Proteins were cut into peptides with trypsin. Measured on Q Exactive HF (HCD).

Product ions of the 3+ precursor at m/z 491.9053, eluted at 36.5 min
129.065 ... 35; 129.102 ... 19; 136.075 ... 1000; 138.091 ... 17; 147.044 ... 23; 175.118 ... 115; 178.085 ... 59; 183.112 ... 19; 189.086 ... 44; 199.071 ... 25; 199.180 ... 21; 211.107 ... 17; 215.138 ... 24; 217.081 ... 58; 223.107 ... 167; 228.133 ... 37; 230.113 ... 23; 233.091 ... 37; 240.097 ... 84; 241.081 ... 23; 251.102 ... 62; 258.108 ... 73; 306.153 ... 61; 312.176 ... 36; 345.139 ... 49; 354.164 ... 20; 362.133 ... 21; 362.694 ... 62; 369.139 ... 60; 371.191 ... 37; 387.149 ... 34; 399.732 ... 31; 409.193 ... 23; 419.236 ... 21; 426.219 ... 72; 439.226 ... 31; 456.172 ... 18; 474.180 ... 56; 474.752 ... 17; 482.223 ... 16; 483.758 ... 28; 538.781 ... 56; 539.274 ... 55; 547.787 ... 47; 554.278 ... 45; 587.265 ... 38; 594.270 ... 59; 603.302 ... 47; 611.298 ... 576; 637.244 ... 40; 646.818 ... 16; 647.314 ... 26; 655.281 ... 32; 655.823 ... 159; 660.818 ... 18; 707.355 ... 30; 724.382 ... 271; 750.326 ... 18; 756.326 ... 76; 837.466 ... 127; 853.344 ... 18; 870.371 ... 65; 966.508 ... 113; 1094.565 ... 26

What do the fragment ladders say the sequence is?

The 3+ precursor ion, m/z 491.9053, has neutral mass 1472.694 Da.

y ladder, read from the C-terminal end, beginning with water plus a proton (19.018):
y1 175.118: +156.100 = R
y2 312.176: +137.058 = H
y3 426.219: +114.043 = N
y4 554.278: +128.059 = Q
y5 611.298: +57.020 = G
y6 724.382: +113.084 = L/I
y7 837.466: +113.084 = L/I
y8 966.508: +129.042 = E
y9 1094.565: +128.057 = Q
The whole peptide (MH+) lies 379.14 above the last y ion, matching a gap (residues unknown)

The b ions, taken from the N-terminus, build up from a proton (1.007):
b2 251.102: +250.095 = a mass that would fit S + Y
b(n) 637.244: +386.142 = a gap (residues unknown)
b(n) 750.326: +113.082 = L/I

Across the two ladders, b 251.102 to the complement of y 1094.565: 129.04 = E

So far the sequence reads (250.095 Da)EQELLGQNHR, with masses in place of the unread parts. Read L as L or I.

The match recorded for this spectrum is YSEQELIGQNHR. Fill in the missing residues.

The gap of 250.095 is YS, calculated 250.095.
Calculated mass 1472.701 Da; observed 1472.694 Da.

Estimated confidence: confident, 99%
Labelled peaks:
- 136.075: immonium Y
- 611.298: y(5)
- 724.382: y(6)
- 223.107: a(2)
- 655.823: y(11)++
- 837.466: y(7)
- 175.118: y(1)
- 966.508: y(8)
- 240.097: internal-EQ-H2O
- 258.108: internal-EQ
- 426.219: y(3)
- 362.694: y(6)++
- 251.102: b(2)
- 306.153: y(5)++
- 369.139: internal-EQE-H2O
- 594.270: y(5)-NH3
- 217.081: internal-SE
- 538.781: y(9)-H2O++
- 474.180: internal-SEQE
- 539.274: y(9)-NH3++
- 345.139: internal-SEQ
- 547.787: y(9)++
- 603.302: y(10)-H2O++
- 554.278: y(4)
- 189.086: internal-SE-CO
- 637.244: b(5)
- 371.191: internal-QEL
- 233.091: b(2)-H2O
- 312.176: y(2)
- 387.149: internal-EQE
- 707.355: y(6)-NH3
- 483.758: y(8)++
- 1094.565: y(9)
- 647.314: y(11)-NH3++
- 199.071: internal-SE-H2O
- 230.113: internal-EQ-CO
- 409.193: y(3)-NH3
- 362.133: b(3)-H2O
- 419.236: y(7)++
- 750.326: b(6)
- 474.752: y(8)-H2O++
- 646.818: y(11)-H2O++